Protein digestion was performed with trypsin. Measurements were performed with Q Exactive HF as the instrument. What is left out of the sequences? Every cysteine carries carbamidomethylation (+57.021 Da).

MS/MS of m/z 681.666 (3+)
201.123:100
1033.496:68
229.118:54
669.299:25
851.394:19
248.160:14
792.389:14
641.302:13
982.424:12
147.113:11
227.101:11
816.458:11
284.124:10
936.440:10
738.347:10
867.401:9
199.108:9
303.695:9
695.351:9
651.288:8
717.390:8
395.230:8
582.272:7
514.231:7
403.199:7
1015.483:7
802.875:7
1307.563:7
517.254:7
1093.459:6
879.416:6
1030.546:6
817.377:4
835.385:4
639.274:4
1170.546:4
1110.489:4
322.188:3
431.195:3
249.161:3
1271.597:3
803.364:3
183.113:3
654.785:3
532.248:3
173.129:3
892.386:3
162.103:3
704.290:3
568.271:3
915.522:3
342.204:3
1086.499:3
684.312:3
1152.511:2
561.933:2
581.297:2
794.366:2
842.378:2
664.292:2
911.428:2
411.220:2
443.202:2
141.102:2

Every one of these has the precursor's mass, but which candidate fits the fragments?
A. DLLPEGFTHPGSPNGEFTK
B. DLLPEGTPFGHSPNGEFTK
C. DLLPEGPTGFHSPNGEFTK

A

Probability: 0.99
Fragment ions:
- y1 +K, 147.113
- y2 +T, 248.160
- y3 +F, 395.230
- y5 +GE, 581.297
- y7 +PN, 792.389
- y8 +S, 879.416
- y9 +G, 936.440
- y10 +P, 1033.496
- y10(2+), 517.254
- y11 +H, 1170.546
- y12 +T, 1271.597
- y14(2+) +GF, 738.347
- y15(2+) +E, 802.875
- y16(2+) +P, 851.394
- b2 +DL, 229.118
- b3 +L, 342.204
- y10-H2O, 1015.483
- y15-NH3(2+), 794.366
- y16-H2O(2+), 842.378
- a2, 201.123
- internal PE-CO, 199.108
- internal PE, 227.101
- internal PEG, 284.124
- internal PEGF, 431.195
- internal GFTH, 443.202
- internal PEGFTH, 669.299
Probable co-eluting peptide: EEGKDYIVQDGDIMEFR, charge 3, m/z 681.98; its peaks: y2 322.188, y4 582.272, y5 695.351, b7 835.385, y7 867.401, y8 982.424, y9 1110.489